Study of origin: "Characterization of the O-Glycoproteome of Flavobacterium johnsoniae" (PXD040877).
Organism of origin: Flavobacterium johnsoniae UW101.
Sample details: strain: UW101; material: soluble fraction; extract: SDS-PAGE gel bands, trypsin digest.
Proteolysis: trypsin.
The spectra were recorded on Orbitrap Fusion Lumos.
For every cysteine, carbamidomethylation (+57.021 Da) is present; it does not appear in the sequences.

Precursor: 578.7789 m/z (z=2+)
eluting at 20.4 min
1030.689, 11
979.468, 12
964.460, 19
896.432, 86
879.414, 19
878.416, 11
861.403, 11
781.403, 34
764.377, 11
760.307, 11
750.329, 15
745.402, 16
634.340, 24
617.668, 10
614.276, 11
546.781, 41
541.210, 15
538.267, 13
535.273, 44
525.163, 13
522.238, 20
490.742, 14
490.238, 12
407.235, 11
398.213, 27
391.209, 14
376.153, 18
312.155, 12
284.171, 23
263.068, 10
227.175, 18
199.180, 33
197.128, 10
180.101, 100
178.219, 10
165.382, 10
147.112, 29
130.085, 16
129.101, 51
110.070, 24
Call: IM(+15.99)DFVHNHK, probability 99%
PTMs: oxidation on M2; Formula: C51H77N15O14S; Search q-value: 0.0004; Residues the ladder does not order: none
Fragment matches:
immonium H	110.070
y1-H2O	129.101
y1-NH3	130.085
y1	147.112
b2-CH4SO	197.128
int(M(+15.99)D)	263.068
y2	284.171
b3-CH4SO	312.155
b3	376.153
y6²⁺	391.209
y3	398.213
y8-CH4SO²⁺	490.238
y8-CH4SO²⁺ 13C	490.742
y8²⁺	522.238
y4	535.273
precursor-CH4SO²⁺	546.781
y5	634.340
y6-NH3	764.377
y6	781.403
y7-H2O	878.416
y7-NH3	879.414
y7	896.432
y8-CH4SO	979.468